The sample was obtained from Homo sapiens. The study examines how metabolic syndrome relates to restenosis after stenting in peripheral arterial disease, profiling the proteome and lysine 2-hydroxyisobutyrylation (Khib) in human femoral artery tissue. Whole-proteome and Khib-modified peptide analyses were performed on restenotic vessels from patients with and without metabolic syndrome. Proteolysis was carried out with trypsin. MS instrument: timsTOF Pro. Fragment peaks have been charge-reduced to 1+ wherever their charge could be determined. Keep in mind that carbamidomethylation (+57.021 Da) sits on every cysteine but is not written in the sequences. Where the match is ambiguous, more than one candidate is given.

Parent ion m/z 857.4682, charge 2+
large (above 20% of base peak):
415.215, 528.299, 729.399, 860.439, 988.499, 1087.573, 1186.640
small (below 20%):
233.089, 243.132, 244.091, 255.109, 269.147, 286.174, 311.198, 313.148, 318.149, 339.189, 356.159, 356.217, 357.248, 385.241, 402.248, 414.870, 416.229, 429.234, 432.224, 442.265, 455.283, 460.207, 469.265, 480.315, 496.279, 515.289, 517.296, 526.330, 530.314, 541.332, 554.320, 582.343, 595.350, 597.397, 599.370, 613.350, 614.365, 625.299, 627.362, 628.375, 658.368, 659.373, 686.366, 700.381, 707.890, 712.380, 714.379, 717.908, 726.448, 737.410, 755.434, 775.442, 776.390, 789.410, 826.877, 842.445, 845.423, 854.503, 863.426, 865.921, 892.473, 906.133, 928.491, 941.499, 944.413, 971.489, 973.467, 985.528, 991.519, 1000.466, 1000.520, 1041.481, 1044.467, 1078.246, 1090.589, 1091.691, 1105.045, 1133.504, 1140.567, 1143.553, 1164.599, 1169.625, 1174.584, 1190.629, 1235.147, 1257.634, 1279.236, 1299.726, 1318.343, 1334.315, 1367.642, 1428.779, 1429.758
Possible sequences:
- TAIEIVVQMAAANGIGR, probability 0.99
PTMs: none; Theoretical neutral mass: 1712.9243 Da; Precursor error: -1.5 ppm; Protein: Phosphoglucomutase-like protein 5 (PGM5, Q15124); Protein positions: 74-90; Taxon: Homo sapiens; Order taken from the database: T1-I3, A11-N13, G14-R17
Peak annotations:
988.499	y10
1087.573	y11
1186.640	y12
860.439	y9
729.399	y8
528.299	b5
415.215	b4
712.380	y8-17
971.489	y10-17
726.448	b7
402.248	y4
627.362	b6
854.503	b8
1169.625	y12-17
1428.779	y14
1299.726	y13
286.174	b3
356.217	internal IEI
658.368	y7
985.528	b9